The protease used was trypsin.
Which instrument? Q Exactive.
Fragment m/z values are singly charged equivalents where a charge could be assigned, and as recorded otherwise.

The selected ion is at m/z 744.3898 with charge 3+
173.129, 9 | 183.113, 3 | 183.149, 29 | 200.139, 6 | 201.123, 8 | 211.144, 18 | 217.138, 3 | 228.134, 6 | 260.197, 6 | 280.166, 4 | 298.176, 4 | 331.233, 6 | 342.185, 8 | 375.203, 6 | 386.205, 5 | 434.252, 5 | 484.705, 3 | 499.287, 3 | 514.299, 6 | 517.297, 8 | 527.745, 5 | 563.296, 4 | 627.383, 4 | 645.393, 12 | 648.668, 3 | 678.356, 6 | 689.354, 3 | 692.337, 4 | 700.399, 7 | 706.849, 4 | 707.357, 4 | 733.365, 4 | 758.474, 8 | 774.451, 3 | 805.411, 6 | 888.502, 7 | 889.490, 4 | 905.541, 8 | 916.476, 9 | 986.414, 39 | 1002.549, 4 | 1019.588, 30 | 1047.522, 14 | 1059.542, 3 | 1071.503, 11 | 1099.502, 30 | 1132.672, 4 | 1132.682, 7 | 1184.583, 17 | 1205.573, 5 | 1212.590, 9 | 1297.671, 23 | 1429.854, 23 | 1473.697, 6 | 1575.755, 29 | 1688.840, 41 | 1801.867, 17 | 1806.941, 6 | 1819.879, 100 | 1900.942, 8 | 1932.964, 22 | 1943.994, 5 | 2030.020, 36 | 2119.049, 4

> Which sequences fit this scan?
1) VTSHDSSTNGLINFIKGEAKL [90%]

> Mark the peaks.
986.414 b10; 1019.588 y9; 1099.502 b11; 1184.583 a12; 645.393 y6; 1071.503 a11; 173.129 a2; 1212.590 b12; 201.123 b2; 905.541 y8; 1900.942 b18; 517.297 y5; 758.474 y7; 700.399 y13-NH3++; 1473.697 b14; 331.233 y3; 260.197 y2; 375.203 INF internal; 386.205 TNGL internal; 1132.672 y10; 627.383 y6-H2O; 183.113 b2-H2O; 484.705 b10-H2O++; 499.287 y5-H2O

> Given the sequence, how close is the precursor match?
From the calculated m/z, 744.3937, an error of -5.3 ppm follows.